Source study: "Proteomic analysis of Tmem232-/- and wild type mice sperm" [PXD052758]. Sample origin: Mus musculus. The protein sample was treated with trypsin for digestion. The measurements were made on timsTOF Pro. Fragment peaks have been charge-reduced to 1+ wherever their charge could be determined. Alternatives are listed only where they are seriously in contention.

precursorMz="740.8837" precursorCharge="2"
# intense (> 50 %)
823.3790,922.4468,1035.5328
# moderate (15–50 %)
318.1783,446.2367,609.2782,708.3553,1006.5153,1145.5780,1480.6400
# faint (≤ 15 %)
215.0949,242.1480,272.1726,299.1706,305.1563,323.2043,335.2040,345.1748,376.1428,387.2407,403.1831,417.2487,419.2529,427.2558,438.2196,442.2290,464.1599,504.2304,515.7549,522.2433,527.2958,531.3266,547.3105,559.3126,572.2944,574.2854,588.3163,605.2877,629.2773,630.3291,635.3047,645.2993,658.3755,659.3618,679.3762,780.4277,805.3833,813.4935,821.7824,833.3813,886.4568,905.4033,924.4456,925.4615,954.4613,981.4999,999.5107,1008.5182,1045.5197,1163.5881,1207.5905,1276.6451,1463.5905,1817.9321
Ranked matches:
- GFIQIVDVSSSSNK (prob. 99%)
Modifications: none
Elemental formula: C64H105N17O23
Calculated monoisotopic mass: 1479.7569 Da
Mass error: -2.8 ppm
Intensity explained: 54%
Cleavages seen: 7 of 13
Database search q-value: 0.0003
Protein: Patched domain-containing protein 3 (Ptchd3, Q0EEE2)
Residues: 705-718
Observed mass: 1479.753 Da
Residues whose order the peaks leave open: G1-I3, S10-K14
Peak annotations: 922.4468 [y9], 1035.5328 [y10], 823.3790 [y8], 609.2782 [y6], 318.1783 [b3], 446.2367 [b4], 1145.5780 [y11-H2O], 708.3553 [y7], 242.1480 [int(IQ)], 403.1831 [y8-H2O++], 1163.5881 [y11], 522.2433 [y5], 805.3833 [y8-H2O], 630.3291 [y12-NH3++], 905.4033 [y9-NH3], 376.1428 [int(SSSN)], 427.2558 [int(IVDV)]